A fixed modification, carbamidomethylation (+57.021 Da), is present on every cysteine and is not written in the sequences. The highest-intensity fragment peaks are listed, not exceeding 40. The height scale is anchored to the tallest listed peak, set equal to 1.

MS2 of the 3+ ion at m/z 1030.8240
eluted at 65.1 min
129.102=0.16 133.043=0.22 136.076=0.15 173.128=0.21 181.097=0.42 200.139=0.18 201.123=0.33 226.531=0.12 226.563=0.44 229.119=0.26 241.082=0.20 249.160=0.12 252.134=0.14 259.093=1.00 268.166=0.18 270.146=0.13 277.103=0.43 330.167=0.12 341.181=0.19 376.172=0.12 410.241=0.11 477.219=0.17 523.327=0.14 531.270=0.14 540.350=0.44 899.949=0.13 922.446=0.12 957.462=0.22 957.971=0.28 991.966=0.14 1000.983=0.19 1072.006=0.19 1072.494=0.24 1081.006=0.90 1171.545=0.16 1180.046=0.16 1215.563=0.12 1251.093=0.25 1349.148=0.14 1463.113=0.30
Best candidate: AKVLQPETDLSCAKDAADSCPTAAITVEE (confidence 90%)
PTMs: only the fixed ones | Theoretical neutral mass: 3089.4533 Da | Error: -1.0 ppm | Precursor neutral mass: 3089.450 Da
Peak assignments: y2-18 = 259.093 | b20^2 = 1081.006 | b5 = 540.350 | y2 = 277.103 | LS internal = 201.123 | b18^2 13C = 957.971 | DL internal = 229.119 | b24^2 = 1251.093 | y10-18 = 1072.494 | imm C(cam) = 133.043 | b18^2 = 957.462 | LS-28 internal = 173.128 | b19^2 = 1000.983 | PTAA internal = 341.181 | b2 = 200.139 | y4 = 477.219 | b22-17^2 = 1171.545 | b22^2 = 1180.046 | PTA-18 internal = 252.134 | b5-17 = 523.327 | b26-18^2 = 1349.148 | b19-18^2 = 991.966 | PTA internal = 270.146 | b17^2 = 899.949 | TDL internal = 330.167 | y3 = 376.172 | b23^2 = 1215.563

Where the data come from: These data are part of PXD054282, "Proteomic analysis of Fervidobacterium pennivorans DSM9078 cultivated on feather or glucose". The sample is from Fervidobacterium pennivorans DSM 9078. Experimental condition: strain: DSM 9078; genome: CP003260. Digestion protease: trypsin. What were the spectra measured on? Orbitrap Exploris 480.